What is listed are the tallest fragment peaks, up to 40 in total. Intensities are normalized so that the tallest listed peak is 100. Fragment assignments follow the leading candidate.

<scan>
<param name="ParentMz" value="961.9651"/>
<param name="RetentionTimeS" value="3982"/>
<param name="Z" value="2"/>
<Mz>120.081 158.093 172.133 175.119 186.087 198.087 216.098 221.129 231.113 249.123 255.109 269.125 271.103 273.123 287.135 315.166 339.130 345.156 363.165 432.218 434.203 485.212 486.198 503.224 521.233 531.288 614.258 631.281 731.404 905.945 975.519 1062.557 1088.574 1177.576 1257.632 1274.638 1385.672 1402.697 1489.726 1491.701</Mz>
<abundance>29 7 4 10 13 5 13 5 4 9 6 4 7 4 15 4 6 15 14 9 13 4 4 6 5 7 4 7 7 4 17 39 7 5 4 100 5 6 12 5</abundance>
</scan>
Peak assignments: 175.12: y1 +R, 432.22: y3 +QE, 531.29: y4 +V, 731.40: y6 +SL, 975.52: y8 +PF, 1062.56: y9 +S, 1177.58: y10 +D, 1274.64: y11 +P, 1402.70: y12 +Q, 1489.73: y13 +S, 249.12: b2 +FT, 363.17: b3 +N, 434.20: b4 +A, 521.23: b5 +S, 1491.70: b14, 158.09: y1-17, 287.14: y2-17, 1385.67: y12-17, 231.11: b2-18, 345.16: b3-18, 503.22: b5-18, 631.28: b6-18, 221.13: a2, 186.09: internal NA, 198.09: internal TN-18, 216.10: internal TN, 120.08: imm. F
Assignment: FTNASQPDSPFSLVQER (99%)
PTMs: none
Molecular formula: C84H127N23O29
Calculated mass: 1921.9170 Da
Intensity explained: 86%
Cleavages seen: 12 of 16
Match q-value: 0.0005
Species: Echinicola pacifica
Measured neutral mass: 1921.916 Da

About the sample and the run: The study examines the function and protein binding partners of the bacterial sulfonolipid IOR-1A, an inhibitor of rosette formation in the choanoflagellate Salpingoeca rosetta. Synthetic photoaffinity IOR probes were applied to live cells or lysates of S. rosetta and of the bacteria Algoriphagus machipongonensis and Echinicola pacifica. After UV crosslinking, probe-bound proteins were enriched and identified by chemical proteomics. The digestion used trypsin.